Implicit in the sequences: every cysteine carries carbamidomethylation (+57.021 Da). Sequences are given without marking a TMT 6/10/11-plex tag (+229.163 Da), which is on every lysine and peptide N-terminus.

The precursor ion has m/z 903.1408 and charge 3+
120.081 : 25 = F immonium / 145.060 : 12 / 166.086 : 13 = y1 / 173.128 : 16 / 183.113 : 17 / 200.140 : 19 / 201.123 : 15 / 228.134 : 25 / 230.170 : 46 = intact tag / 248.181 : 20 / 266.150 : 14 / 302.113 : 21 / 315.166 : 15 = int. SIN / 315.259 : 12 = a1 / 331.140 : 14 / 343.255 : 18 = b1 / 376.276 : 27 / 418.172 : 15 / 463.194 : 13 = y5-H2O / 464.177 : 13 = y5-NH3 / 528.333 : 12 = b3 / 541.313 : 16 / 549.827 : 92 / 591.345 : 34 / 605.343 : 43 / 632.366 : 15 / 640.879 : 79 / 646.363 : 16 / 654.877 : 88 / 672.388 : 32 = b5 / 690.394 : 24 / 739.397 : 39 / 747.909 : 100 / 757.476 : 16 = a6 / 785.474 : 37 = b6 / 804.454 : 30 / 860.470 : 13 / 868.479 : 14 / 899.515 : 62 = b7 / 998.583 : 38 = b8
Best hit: LANSGINVM[+15.9949]QVADLQSINISGNGF, probability 0.90
Molecular formula: C113[13C]4H192N31[15N]O39S
Precursor error: +5.8 ppm
Protein: Transcription factor Sp1 (SP1, P08047)
Species: Homo sapiens
Precursor neutral mass: 2706.401 Da
Order taken from the database: A2-N3, S4-G5, M9-G23

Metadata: Sample organism: Homo sapiens. Experimental condition: material: lung tissue; clinical group: never-smoker lung adenocarcinoma without EGFR or ALK alteration; extract: tryptic peptides, high-pH reversed-phase fraction, global proteome; fraction: 8. Protein digestion was performed with trypsin. Mass spectrometer: Q Exactive. Fragmentation method: HCD.